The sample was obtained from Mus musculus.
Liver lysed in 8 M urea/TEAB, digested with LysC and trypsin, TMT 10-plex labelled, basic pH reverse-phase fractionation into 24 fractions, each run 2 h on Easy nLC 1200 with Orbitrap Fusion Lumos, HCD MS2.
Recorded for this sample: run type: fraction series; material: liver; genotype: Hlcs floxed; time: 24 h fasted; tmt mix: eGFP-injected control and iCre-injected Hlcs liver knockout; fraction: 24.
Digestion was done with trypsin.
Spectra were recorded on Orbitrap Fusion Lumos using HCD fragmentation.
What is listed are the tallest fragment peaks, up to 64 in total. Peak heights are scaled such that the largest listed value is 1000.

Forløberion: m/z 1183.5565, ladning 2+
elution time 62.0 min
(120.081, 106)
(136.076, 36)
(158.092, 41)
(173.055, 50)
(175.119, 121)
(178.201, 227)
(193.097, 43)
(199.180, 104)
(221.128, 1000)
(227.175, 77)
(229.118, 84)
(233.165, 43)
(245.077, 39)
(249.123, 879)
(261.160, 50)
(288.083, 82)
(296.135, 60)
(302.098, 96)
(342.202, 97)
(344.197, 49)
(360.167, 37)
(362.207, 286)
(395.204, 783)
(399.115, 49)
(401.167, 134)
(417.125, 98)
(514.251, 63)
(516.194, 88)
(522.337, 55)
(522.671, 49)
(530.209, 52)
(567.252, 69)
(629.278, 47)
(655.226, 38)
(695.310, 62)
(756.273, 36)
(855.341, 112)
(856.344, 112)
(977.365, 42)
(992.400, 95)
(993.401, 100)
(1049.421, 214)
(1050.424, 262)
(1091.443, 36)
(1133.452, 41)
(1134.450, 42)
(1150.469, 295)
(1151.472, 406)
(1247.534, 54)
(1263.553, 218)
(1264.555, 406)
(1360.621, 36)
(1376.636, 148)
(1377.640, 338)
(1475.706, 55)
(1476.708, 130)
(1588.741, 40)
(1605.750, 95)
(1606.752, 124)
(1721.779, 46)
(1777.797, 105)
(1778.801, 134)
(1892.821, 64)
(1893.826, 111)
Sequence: TFLLDGDEVIITGHC(cam)QGDGYR (confidence 99%)
PTMs: carbamidomethylation on C15; Calculated monoisotopic mass: 2365.1009 Da; Bonds covered: 13 of 20; Species: Mus musculus
Peak assignments: F immonium (120.081), Y immonium (136.076), y1-NH3 (158.092), DG internal (173.055), y1 (175.119), LL-CO internal (199.180), a2 (221.128), LL internal (227.175), LD internal (229.118), FL-CO internal (233.165), DE internal (245.077), b2 (249.123), FL internal (261.160), DGD internal (288.083), TGH internal (296.135), GDE internal (302.098), LLD internal (342.202), b3-H2O (344.197), b3 (362.207), y3 (395.204), LDGD internal (401.167), DGDE internal (417.125), y5 (567.252), y6 (695.310), y7 (855.341), y7+i (856.344), y8 (992.400), y8+i (993.401), y9 (1049.421), y9+i (1050.424), y10-NH3 (1133.452), y10-NH3+i (1134.450), y10 (1150.469), y10+i (1151.472), y11 (1263.553), y12 (1376.636), y13 (1475.706)